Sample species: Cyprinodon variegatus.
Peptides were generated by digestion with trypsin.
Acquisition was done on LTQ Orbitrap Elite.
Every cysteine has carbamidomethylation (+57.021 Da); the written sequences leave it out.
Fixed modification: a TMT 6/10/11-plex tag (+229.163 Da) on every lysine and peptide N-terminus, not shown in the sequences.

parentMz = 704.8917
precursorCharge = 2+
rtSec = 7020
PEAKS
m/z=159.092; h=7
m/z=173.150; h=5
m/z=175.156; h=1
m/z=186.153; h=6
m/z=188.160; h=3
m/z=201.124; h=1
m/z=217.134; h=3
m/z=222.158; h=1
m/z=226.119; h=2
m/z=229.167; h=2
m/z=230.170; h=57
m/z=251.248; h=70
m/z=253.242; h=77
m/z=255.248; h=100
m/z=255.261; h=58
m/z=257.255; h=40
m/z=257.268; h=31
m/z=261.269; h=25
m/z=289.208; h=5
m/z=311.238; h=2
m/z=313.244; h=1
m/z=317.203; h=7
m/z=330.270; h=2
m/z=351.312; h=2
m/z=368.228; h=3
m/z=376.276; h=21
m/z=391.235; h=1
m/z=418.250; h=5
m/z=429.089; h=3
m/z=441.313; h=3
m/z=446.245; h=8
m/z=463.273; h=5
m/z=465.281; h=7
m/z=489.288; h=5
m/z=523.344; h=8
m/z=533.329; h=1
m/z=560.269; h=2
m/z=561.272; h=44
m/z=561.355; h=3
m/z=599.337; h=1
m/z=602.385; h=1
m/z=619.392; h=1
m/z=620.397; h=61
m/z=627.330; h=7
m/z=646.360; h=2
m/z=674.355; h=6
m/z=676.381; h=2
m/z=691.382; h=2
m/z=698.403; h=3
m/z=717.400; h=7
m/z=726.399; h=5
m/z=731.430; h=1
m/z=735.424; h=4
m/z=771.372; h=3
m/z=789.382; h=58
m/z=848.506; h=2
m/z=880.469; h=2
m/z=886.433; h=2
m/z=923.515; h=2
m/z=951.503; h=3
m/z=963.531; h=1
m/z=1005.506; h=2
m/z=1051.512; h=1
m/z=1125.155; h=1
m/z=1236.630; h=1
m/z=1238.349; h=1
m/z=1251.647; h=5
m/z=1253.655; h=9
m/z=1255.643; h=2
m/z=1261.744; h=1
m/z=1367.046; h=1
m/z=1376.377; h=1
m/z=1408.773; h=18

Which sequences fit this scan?
SEDLDPFK [almost certain, 99%]

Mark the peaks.
- 230.170: intact tag
- 289.208: a1+
- 317.203: b1+
- 376.276: y1+
- 418.250: a2+
- 446.245: b2+
- 523.344: y2+
- 561.272: b3+
- 602.385: y3-H2O+
- 620.397: y3+
- 646.360: a4+
- 674.355: b4+
- 735.424: y4+
- 771.372: b5-H2O+
- 789.382: b5+
- 848.506: y5+
- 886.433: b6+
- 963.531: y6+
- 1408.773: p+